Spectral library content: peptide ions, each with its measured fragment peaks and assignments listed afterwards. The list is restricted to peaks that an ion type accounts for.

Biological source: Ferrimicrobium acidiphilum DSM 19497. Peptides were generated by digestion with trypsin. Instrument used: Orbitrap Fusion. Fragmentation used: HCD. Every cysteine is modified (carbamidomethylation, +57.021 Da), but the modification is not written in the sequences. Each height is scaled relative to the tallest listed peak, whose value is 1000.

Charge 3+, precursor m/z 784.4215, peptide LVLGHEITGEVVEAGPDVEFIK
1504.7886, 63 (b15)
1376.7385, 58 (b13)
1247.6963, 198 (b12)
1203.6217, 211 (y11)
1148.6298, 855 (b11)
1104.5558, 503 (y10)
1086.5439, 109 (y10-H2O)
1049.5607, 765 (b10)
1021.5632, 37 (a10)
975.5132, 615 (y9)
920.5245, 40 (b9)
904.4775, 1000 (y8)
863.4919, 75 (b8)
847.4563, 511 (y7)
762.4509, 113 (b7)
750.3990, 56 (y6)
689.3775, 74 (b13^2+i)
688.8743, 62 (b13^2)
649.3663, 70 (b6)
635.3755, 78 (y5)
624.3517, 123 (b12^2)
602.3192, 35 (y11^2)
574.8197, 300 (b11^2)
565.8154, 28 (b11-H2O^2)
536.3083, 101 (y4)
525.2853, 207 (b10^2)
452.7416, 44 (y8^2)
424.2317, 206 (y7^2)
407.2664, 79 (y3)
300.1562, 33 (int(VEA))
260.1966, 32 (y2)
229.1184, 132 (int(EV))
213.1593, 30 (b2)
201.1226, 34 (int(EV-CO))
185.1648, 36 (a2)
Probability correct: 99%

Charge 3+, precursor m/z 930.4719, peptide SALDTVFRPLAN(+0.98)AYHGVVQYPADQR
1520.7649, 415 (b14)
1357.7191, 138 (b13)
1286.6670, 229 (b12)
1259.6351, 93 (y22^2)
1244.6198, 1000 (b23^2+i)
1244.1152, 389 (b23^2)
1132.5719, 589 (y10)
1103.0563, 324 (b20^2+i)
1102.5632, 205 (b20^2)
1102.0409, 82 (y19^2)
1075.5486, 108 (y9)
1021.0287, 207 (b19^2)
976.4807, 413 (y8)
956.9949, 356 (b18^2)
924.8005, 345 (p-NH3^3)
907.9688, 525 (b17^2+i)
907.4689, 402 (b17^2)
890.4689, 83 (b8)
877.4175, 238 (y7)
857.9316, 382 (b16^2)
829.4219, 353 (b15^2)
752.3737, 164 (y13^2)
749.3615, 238 (y6)
679.3526, 76 (b13^2)
635.3227, 204 (y11^2)
586.2947, 277 (y5)
303.1775, 579 (y2)
Probability correct: 95%

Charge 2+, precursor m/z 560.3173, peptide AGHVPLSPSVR
854.5105, 107 (y8)
755.4420, 1000 (y7)
738.4226, 32 (y7-NH3)
658.3860, 12 (y6)
545.3079, 11 (y5)
496.2899, 35 (y9^2)
462.2474, 10 (b5)
458.2774, 11 (y4)
365.1934, 313 (b4)
337.1985, 96 (a4)
266.1250, 344 (b3)
237.1343, 33 (int(HV))
209.1388, 13 (int(HV-CO))
175.1192, 14 (y1)
110.0711, 44 (H immonium)
Probability correct: 99%

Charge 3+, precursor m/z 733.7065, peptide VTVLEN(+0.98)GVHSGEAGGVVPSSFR
1507.7322, 68 (b16)
1408.6689, 69 (b15)
1386.6670, 53 (y14)
1249.6145, 159 (y13)
1223.5836, 30 (b12)
1162.5808, 100 (y12)
1051.0206, 195 (y21^2+i)
1050.5188, 132 (y21^2)
1000.4976, 720 (y20^2+i)
999.9958, 533 (y20^2)
991.4916, 70 (y20-NH3^2)
990.9942, 49 (y20-H2O^2)
976.5173, 104 (y10)
950.9636, 1000 (y19^2+i)
950.4630, 731 (y19^2)
941.9557, 68 (y19-NH3^2)
941.4584, 49 (y19-H2O^2)
905.4825, 179 (y9)
893.9203, 631 (y18^2)
885.4172, 268 (y18-H2O^2+i)
884.9156, 221 (y18-H2O^2)
848.4609, 71 (y8)
829.4006, 439 (y17^2)
820.8896, 43 (y17-NH3^2)
820.3968, 38 (y17-H2O^2)
791.4387, 43 (y7)
771.8870, 125 (y16^2)
754.3676, 31 (b16^2)
704.8394, 62 (b15^2)
695.8362, 29 (b15-H2O^2)
693.8416, 119 (y14^2)
692.3724, 236 (y6)
593.3043, 721 (y5)
413.2759, 40 (b4)
385.2824, 38 (a4)
346.6896, 29 (y6^2)
314.2076, 30 (int(TVL))
300.1919, 78 (b3)
297.1557, 91 (y5^2)
282.1814, 398 (b3-H2O)
213.1599, 28 (int(VL))
201.1233, 207 (b2)
185.1647, 48 (int(VL-CO))
183.1127, 120 (b2-H2O)
173.1283, 193 (a2)
Probability correct: 99%